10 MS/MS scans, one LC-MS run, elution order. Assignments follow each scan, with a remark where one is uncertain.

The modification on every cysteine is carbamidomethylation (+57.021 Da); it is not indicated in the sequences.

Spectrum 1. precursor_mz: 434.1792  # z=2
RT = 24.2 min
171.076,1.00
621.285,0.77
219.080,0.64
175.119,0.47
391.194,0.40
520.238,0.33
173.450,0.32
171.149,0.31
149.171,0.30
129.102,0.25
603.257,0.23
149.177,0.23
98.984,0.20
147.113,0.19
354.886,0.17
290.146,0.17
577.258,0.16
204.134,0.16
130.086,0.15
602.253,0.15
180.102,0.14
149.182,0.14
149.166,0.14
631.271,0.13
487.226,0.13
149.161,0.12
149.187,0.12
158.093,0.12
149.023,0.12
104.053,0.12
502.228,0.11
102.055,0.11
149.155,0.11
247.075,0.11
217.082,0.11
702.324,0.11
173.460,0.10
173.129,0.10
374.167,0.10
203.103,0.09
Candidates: {"DMTESER": 0.80}
Matched peaks: 102.06 is E immonium; 104.05 is M immonium; 158.09 is y1-NH3; 175.12 is y1; 219.08 is a2; 247.08 is b2; 374.17 is y3-NH3; 391.19 is y3; 502.23 is y4-H2O; 520.24 is y4; 621.29 is y5

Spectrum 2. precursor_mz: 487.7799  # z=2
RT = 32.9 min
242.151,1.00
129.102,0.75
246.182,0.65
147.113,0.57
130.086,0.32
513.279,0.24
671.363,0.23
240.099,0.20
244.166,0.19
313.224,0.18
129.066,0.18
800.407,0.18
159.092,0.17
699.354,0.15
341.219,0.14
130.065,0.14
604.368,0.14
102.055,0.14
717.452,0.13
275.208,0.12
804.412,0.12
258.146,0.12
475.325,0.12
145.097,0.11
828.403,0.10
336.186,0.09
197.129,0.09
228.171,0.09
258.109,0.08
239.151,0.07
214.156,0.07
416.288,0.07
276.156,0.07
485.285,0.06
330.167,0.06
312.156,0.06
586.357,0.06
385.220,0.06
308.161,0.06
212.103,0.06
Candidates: {"EQIESLKK": 0.90}
Modifications: none
Elemental formula: C42H75N11O15
Mass error: +0.9 ppm
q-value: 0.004
Matched peaks: 102.06 is a1; 129.10 is y1-H2O; 130.09 is y1-NH3; 147.11 is y1; 240.10 is b2-H2O; 258.11 is b2; 275.21 is y2; 312.16 is int(IES-H2O); 330.17 is int(IES); 475.33 is y4; 586.36 is y5-H2O; 604.37 is y5; 717.45 is y6
Likely interfering peptide: VREQWEK, charge 2, m/z 487.76; its peaks: 276.16 is y2; 385.22 is b3; 513.28 is b4; 699.35 is b5; 828.40 is b6

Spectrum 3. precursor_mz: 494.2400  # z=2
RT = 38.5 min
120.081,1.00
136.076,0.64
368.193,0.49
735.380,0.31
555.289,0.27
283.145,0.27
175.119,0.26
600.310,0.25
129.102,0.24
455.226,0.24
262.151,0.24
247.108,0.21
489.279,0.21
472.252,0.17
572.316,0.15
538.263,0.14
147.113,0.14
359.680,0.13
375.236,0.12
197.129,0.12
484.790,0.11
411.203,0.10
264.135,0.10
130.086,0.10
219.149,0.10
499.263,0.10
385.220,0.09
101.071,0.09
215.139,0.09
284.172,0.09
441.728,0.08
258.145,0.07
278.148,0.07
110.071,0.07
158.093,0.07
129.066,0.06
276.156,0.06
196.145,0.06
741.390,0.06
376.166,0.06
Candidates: none found

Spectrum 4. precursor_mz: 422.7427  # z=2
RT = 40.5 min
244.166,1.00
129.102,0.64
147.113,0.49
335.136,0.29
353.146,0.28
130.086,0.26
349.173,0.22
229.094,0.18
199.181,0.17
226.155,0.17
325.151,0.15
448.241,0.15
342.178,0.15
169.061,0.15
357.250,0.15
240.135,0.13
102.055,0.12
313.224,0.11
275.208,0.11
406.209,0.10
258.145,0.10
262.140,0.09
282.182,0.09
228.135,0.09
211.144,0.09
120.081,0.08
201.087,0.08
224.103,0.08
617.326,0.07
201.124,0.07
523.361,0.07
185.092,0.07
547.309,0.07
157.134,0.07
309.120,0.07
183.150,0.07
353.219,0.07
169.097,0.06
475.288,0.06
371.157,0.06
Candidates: {"EGTTVIPK": 0.60}
Matched peaks: 102.06 is a1; 129.10 is y1-H2O; 130.09 is y1-NH3; 147.11 is y1; 169.06 is b2-H2O; 226.16 is y2-H2O; 244.17 is y2; 357.25 is y3; 371.16 is b4-H2O

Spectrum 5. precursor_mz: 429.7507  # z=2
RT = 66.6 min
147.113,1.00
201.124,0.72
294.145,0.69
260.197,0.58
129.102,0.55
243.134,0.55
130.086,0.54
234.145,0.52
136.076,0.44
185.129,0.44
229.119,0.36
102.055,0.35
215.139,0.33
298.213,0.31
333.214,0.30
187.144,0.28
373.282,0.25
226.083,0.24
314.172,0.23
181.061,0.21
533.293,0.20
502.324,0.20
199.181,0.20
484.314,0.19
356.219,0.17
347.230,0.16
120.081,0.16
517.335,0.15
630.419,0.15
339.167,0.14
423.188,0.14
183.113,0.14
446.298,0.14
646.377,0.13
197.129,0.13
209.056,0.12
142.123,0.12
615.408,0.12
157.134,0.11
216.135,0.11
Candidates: {"ENLELLK": 0.45, "ENIELLK": 0.45}
Mass alone cannot separate the I and L versions.
Matched peaks for the first candidate: 102.06 is a1; 129.10 is y1-H2O; 130.09 is y1-NH3; 147.11 is y1; 226.08 is b2-H2O; 260.20 is y2; 339.17 is b3-H2O; 356.22 is int(LEL); 373.28 is y3; 484.31 is y4-H2O; 502.32 is y4; 615.41 is y5
Likely interfering peptide: VELALVSK, charge 2, m/z 429.77; its peaks: 229.12 is b2; 234.15 is y2; 333.21 is y3; 446.30 is y4; 517.34 is y5; 630.42 is y6

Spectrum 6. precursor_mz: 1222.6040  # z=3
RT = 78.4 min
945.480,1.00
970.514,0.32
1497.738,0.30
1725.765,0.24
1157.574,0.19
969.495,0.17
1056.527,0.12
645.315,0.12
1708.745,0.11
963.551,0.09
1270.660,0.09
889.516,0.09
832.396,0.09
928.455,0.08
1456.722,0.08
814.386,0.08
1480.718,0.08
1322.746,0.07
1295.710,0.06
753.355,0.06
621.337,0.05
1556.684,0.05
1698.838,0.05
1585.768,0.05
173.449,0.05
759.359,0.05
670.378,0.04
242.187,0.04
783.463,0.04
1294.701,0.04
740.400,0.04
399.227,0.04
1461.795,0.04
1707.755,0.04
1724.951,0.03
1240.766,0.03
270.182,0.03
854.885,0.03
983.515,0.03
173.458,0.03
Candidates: unknown

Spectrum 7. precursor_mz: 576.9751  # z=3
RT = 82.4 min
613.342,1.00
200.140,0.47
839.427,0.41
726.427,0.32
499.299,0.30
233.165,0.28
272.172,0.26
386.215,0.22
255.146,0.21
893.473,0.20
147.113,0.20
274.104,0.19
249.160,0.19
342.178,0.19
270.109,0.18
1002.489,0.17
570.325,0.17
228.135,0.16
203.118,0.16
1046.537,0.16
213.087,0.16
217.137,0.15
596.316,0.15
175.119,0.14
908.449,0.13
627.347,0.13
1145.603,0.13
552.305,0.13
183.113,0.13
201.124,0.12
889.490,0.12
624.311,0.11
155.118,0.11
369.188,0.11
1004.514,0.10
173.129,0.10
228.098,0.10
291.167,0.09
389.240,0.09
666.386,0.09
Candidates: no reliable match
Part of the spectrum fits: KNDVLGPDYLNLNPR, charge 3, m/z 576.64; its peaks: 175.12 is y1; 272.17 is y2; 386.22 is y3; 499.30 is y4; 570.33 is b5; 613.34 is y5; 627.35 is b6; 726.43 is y6; 839.43 is b8; 889.49 is y7; 1002.49 is b9; 1004.51 is y8

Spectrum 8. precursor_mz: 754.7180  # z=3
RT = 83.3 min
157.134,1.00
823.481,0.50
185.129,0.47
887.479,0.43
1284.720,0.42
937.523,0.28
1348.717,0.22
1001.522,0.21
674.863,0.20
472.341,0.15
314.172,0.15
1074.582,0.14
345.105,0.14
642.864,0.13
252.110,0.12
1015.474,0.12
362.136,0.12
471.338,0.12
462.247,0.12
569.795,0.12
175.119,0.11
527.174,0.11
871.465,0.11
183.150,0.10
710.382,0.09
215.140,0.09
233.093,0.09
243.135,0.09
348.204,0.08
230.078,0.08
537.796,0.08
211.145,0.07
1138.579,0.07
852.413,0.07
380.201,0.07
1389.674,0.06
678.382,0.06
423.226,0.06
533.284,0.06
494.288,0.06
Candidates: unassigned

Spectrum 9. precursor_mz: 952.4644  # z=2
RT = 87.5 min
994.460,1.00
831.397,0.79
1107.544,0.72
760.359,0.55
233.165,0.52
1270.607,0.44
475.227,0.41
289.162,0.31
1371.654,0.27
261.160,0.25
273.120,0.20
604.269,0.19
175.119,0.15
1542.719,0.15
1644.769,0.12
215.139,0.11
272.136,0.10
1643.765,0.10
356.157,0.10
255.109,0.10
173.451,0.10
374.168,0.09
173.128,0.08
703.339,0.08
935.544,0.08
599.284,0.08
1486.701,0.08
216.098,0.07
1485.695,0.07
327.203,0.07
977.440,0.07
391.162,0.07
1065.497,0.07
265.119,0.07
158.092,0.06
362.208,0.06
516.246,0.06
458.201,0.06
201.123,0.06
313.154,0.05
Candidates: {"FLTGNTYLYAGVEGENR": 0.98}
Modifications: none
Elemental formula: C85H126N22O28
Mass error: +1.6 ppm
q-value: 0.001
Matched peaks: 158.09 is y1-NH3; 175.12 is y1; 215.14 is int(LT); 216.10 is int(NT); 233.17 is a2; 255.11 is int(TGN-H2O); 261.16 is b2; 265.12 is int(TY); 272.14 is y2-NH3; 273.12 is int(TGN); 289.16 is y2; 362.21 is b3; 374.17 is int(TGNT); 458.20 is y4-NH3; 475.23 is y4; 516.25 is b5-NH3; 604.27 is y5; 703.34 is y6; 760.36 is y7; 831.40 is y8; 977.44 is y9-NH3; 994.46 is y9; 1107.54 is y10; 1270.61 is y11; 1371.65 is y12; 1485.70 is y13; 1486.70 is y13 isotope; 1542.72 is y14; 1643.77 is y15; 1644.77 is y15 isotope

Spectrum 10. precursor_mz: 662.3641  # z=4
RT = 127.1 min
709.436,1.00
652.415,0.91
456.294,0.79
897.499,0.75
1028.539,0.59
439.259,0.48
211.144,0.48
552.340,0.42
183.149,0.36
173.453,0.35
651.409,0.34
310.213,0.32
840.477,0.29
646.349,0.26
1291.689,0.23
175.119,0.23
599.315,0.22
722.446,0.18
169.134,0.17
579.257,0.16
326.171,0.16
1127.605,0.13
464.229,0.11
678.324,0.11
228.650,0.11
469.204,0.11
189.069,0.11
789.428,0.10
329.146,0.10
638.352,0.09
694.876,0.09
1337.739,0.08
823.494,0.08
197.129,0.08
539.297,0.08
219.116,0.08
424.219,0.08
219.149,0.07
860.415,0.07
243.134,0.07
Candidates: none found

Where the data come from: organism=Fusobacterium nucleatum subsp. nucleatum ATCC 23726. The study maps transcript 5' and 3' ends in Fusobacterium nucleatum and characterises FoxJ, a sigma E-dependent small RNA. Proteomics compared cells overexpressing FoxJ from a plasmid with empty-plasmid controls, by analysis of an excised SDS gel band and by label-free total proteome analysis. Sample details: strain: ATCC 23726; material: cells; genome: NZ_CP028109.1. Digestion protease: trypsin. Fragment spectra were generated by HCD and measured on Orbitrap Fusion.